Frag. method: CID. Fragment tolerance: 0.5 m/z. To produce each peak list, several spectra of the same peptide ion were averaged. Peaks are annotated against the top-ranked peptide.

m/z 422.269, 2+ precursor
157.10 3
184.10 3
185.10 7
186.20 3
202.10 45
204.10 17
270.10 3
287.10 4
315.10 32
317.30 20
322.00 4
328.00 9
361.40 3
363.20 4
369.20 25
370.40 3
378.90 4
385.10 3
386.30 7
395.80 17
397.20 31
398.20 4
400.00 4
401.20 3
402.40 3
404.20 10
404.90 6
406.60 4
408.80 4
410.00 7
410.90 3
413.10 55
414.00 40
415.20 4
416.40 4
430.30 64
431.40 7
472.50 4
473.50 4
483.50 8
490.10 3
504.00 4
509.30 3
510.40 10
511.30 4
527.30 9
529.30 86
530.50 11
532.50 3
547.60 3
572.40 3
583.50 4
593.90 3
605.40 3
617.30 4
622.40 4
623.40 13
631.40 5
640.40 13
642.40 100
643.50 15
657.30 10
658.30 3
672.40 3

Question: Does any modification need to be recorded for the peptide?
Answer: No, none to report.

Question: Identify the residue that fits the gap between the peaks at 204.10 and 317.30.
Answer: The separation is 113.20, consistent with leucine or isoleucine (L/I) at residue mass 113.08.

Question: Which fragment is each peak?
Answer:
- 204.10: y2 +GK
- 317.30: y3 +L
- 430.30: y4 +L
- 529.30: y5 +V
- 642.40: y6 +L
- 202.10: b2 +SN
- 315.10: b3 +L
- 527.30: b5 +VL
- 640.40: b6 +L
- 184.10: b2-H2O
- 185.10: b2-NH3
- 397.20: b4-NH3
- 509.30: b5-H2O
- 622.40: b6-H2O
- 623.40: b6-NH3
- 287.10: a3
- 413.10: prec-H2O++
- 398.20: b4-NH3 M+1
- 431.40: y4 M+1
- 643.50: y6 M+1

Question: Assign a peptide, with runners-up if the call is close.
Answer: SNLVLLGK (confidence 0.99)